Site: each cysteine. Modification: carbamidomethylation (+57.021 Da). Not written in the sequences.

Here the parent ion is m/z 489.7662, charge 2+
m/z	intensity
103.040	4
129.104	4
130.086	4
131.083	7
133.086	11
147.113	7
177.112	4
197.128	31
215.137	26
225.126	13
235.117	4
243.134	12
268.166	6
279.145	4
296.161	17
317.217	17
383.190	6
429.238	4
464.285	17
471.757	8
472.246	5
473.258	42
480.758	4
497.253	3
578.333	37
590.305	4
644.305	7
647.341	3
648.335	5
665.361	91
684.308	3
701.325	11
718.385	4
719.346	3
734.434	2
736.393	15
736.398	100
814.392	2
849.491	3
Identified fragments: y(1)-H2O (129.104), y(1)-NH3 (130.086), y(1) (147.113), a(2) (215.137), b(2)-H2O (225.126), b(2) (243.134), b(3)-H2O (296.161), y(3) (317.217), b(4)-H2O (383.190), y(4) (464.285), p-H2O 2+ (480.758), y(5) (578.333), b(6)-H2O (644.305), y(6)-H2O (647.341), y(6)-NH3 (648.335), y(6) (665.361), b(7)-H2O (701.325), y(7)-H2O (718.385), b(7) (719.346), y(7) (736.398), y(8) (849.491)
First choice: ELASNFGLK
Probability: 0.99
Theoretical neutral mass: 977.5182 Da | Error: -0.4 ppm | Explained intensity: 71% | Cleavages seen: 8 of 8 | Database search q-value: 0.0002 | Precursor neutral mass: 977.518 Da | Order not shown by the fragments: none

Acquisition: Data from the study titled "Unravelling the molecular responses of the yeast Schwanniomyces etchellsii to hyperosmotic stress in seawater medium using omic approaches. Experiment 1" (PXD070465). The sample: organism: Schwanniomyces etchellsii; strain: CECT 11406; material: yeast cells. The peptides come from proteins digested with trypsin. The data come from TripleTOF 6600+.